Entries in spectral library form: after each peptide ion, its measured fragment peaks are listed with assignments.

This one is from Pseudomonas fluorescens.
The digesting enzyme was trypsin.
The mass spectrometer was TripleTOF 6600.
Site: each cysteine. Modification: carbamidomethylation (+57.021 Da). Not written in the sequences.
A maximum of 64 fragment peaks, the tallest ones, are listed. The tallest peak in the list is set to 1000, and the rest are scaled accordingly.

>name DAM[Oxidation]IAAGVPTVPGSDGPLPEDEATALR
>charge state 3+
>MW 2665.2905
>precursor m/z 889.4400
    m/z (Th)       I(rel)   Annotation
======================================
    1777.861         1000
    1001.493          499
    1921.957          359          y19
     745.355          334           b8
    1624.770          275          y16
    1268.645          124          y12
    2284.130          121
     646.287          103           b7
    1112.614           84
    1211.624           50          y11
    1042.523           50          b11
    1024.507           48      b11-H2O
     902.473           47
     717.363           41           a8
     589.263           36           b6
     334.111           35           b3
     921.474           34
    1203.583           33
    2220.158           32
     357.138           29     int PGSD
    1606.773           28      y16-H2O
    1009.469           27
    1383.652           22          y13
     660.368           22           y6
    1782.869           20
     886.428           20       y8-H2O
     862.419           19       y17 2+
     596.311           19
     624.296           19
    1364.623           19
     775.401           18           y7
     518.223           17           b5
    1088.531           16
     603.318           16
    1037.491           16
    1527.738           16          y15
    1138.526           16
    1319.613           15
     271.138           15
     578.290           14
     525.278           14
     447.191           14           b4
    1226.670           13
    1310.570           13
     681.352           12     b8-CH4SO
     606.295           12
     875.443           12
    1204.604           12
     762.378           12
     727.343           11       b8-H2O
     814.395           11
     702.369           11
     534.165           11
     654.317           11
     632.282           11
     916.496           11
      86.096           11 immonium L/I
    1316.647           10
    1001.487           10           y9
P(correct): 99%

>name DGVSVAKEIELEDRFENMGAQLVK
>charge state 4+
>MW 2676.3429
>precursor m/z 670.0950
    m/z (Th)       I(rel)   Annotation
======================================
    2406.242         1000          y21
    2677.368          453       parent
    1536.754          183          y13
    1778.878          183          y15
     615.382          177           y6
    1649.839          176          y14
    1931.934           92          b17
    1339.697           91
    1028.532           89          b10
      86.098           88 immonium L/I
     786.401           85           b8
    2021.004           77          y17
    1407.705           51          y12
     272.125           51           b3
    2987.603           51
    2220.139           46          y19
     129.104           41       y1-H2O
     244.128           34           a3
     946.979           24
    2320.217           24
    2389.196           23      y21-NH3
     831.411           22
     899.488           22           b9
    1291.566           22
     243.140           20
    1817.902           20          b16
     619.327           19
     860.463           17           y8
     147.113           17           y1
      84.081           16 immonium K-NH3
    2505.297           16          y22
     515.281           15
     558.361           14           y5
     200.140           14       int AK
     713.374           14
    1155.618           14
     746.421           14           y7
    1388.694           13
     215.141           13
     173.057           13           b2
     341.146           12       b4-H2O
    2047.983           11
    1913.927           11      b17-H2O
     571.305           11       b11 2+
    1072.602           10
     703.360           10
    1760.872           10      y15-H2O
     440.216           10       b5-H2O
P(correct): 99%